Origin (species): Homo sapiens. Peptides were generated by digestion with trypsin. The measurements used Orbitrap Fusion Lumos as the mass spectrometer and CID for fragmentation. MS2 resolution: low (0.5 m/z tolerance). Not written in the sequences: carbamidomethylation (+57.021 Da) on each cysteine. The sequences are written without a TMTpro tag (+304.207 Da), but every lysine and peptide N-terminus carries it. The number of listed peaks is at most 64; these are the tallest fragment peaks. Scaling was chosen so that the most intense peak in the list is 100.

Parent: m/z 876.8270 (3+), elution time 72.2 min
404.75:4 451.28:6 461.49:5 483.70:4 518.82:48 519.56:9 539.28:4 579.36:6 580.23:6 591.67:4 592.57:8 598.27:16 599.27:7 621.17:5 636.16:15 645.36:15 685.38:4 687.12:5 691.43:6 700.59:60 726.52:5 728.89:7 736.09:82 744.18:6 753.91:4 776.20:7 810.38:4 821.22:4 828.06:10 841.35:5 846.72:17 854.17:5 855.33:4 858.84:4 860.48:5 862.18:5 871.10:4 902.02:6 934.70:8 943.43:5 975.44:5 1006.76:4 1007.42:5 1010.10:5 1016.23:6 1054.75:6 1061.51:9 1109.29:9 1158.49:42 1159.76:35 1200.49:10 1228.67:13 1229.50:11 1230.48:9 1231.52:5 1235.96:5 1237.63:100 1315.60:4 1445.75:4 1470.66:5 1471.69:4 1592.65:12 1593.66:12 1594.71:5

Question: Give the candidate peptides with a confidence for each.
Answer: KALDFSEAPSFTQPLVNR
Confidence: 0.99

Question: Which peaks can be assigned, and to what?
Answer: 598.27 = y5 | 1061.51 = y9 | 1158.49 = y10 | 1445.75 = y13 | 1592.65 = y14 | 404.75 = b2++ | 518.82 = b4++ | 592.57 = b5++ | 636.16 = b6++ | 700.59 = b7++ | 1470.66 = b8 | 736.09 = b8++ | 828.06 = b10++ | 810.38 = y7-NH3 | 599.27 = y5 isotope | 1471.69 = b8 isotope | 1593.66 = y14 isotope

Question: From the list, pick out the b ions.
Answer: b2, b4, b5, b6, b7, b8 and b10.